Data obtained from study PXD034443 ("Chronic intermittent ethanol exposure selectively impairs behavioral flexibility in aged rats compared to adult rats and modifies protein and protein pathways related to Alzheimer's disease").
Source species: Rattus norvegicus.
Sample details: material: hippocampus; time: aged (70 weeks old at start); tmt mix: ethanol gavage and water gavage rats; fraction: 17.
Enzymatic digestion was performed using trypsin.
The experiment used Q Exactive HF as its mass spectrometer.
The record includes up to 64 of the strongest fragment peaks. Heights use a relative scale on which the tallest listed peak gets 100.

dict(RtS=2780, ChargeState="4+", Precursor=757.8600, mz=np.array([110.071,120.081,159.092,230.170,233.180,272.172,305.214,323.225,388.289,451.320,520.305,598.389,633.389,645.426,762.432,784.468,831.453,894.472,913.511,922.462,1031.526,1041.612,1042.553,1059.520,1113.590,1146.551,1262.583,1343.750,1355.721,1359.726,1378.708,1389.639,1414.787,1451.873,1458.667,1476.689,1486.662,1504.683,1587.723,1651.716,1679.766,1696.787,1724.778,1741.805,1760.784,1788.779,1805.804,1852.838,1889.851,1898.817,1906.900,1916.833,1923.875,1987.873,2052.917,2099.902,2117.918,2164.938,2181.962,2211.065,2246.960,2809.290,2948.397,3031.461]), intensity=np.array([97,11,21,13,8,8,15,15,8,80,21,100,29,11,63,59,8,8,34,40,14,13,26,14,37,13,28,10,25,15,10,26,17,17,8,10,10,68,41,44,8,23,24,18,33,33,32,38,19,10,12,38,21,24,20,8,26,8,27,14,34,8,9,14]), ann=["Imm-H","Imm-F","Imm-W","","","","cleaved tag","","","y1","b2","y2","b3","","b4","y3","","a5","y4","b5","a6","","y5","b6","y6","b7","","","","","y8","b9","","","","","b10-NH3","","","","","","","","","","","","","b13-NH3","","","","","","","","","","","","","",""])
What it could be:
* [+304.2071]-SQLEC[+57.0215]HSDQNM[+15.9949]HQAEEWFK[+304.2071] [very strong]
Elemental formula: C117[13C]14H196N32[15N]4O42S2; Mass error: +0.3 ppm; Intensity explained: 46%; Bonds covered: 14 of 18; Precursor neutral mass: 3027.411 Da; Residues whose order the peaks leave open: S1-Q2, D8-Q9, N10-M11, H12-Q13